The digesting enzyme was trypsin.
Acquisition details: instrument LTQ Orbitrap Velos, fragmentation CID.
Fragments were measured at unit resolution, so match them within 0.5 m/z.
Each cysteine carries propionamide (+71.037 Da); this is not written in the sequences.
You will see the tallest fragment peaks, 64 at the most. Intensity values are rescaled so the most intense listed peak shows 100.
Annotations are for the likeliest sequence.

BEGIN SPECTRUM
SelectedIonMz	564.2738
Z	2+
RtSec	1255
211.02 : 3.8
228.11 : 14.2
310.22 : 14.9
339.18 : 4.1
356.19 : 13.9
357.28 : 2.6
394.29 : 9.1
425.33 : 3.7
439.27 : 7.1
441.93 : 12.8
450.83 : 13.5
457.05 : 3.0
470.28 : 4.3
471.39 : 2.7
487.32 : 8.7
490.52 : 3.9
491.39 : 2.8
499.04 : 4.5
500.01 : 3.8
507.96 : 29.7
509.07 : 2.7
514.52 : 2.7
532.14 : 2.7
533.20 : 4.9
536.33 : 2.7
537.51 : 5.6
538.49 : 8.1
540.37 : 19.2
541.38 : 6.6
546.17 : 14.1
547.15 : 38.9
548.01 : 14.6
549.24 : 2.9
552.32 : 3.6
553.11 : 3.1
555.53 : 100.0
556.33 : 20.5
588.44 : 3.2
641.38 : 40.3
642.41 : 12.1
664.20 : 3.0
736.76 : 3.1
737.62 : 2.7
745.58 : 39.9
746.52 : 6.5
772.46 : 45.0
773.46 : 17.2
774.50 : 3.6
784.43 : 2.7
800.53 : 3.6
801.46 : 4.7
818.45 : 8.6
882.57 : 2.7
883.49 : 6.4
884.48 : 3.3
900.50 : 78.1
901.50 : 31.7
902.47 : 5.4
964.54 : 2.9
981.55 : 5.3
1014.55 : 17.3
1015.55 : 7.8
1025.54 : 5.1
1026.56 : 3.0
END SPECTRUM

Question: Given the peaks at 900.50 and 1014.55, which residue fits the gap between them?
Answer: Difference 114.05, in line with asparagine (N) (residue mass 114.04).

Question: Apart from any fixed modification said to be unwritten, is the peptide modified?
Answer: Nope.

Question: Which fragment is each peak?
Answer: 310.22 y2 +YK, 439.27 y3 +E, 540.37 y4 +T, 641.38 y5 +T, 772.46 y6 +M, 900.50 y7 +Q, 450.83 y7++, 1014.55 y8 +N, 507.96 y8++, 228.11 b2 +IN, 356.19 b3 +Q, 487.32 b4 +M, 588.44 b5 +T, 818.45 b7 +TE, 981.55 b8 +Y, 882.57 y7-H2O, 883.49 y7-NH3, 441.93 y7-H2O++, 339.18 b3-NH3, 470.28 b4-NH3, 800.53 b7-H2O, 801.46 b7-NH3, 964.54 b8-NH3, 555.53 precursor-H2O++, 357.28 b3 iso1, 541.38 y4 iso1, 642.41 y5 iso1, 773.46 y6 iso1, 884.48 y7-NH3 iso1, 901.50 y7 iso1, 1015.55 y8 iso1

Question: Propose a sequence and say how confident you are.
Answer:
1. INQMTTEYK (0.99)

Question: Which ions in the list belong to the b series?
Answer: b2, b3, b4, b5, b7 and b8.

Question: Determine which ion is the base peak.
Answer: m/z 555.53: precursor-H2O++, the whole peptide after loss of water.

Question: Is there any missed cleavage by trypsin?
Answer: No missed cleavages.